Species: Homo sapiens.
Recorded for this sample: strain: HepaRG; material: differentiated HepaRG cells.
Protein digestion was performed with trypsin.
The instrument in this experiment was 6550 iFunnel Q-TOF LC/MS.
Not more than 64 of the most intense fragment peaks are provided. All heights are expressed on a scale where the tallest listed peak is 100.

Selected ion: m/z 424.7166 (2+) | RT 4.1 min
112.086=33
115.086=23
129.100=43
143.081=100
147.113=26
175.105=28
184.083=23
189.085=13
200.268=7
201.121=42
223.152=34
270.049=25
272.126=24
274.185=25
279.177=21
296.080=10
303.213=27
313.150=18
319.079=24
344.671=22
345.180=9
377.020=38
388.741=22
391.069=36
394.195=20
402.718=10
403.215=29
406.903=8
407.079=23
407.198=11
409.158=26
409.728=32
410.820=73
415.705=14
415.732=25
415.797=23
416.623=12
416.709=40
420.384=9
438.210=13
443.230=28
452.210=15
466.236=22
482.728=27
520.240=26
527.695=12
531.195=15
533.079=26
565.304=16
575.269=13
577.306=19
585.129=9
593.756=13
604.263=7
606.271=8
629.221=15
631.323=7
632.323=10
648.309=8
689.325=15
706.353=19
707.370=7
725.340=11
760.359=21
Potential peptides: {"AAEK[+43.0058]QMK": "fairly high, 85%"}
Calculated mass: 847.4222 Da
Precursor error: -4.2 ppm
Explained intensity: 22%
Bond coverage: 4 of 6
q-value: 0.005
Protein match: Calreticulin (CALR, P27797)
Location: 352-358
Stretches of unproven order: Q5-M6
Peaks accounted for: 147.113 -> y1, 577.306 -> y4, 706.353 -> y5, 143.081 -> b2, 272.126 -> b3, 443.230 -> b4, 689.325 -> y5-NH3, 344.671 -> y5-H2O 2+, 760.359 -> y6-NH3, 115.086 -> a2, 415.705 -> precursor-H2O 2+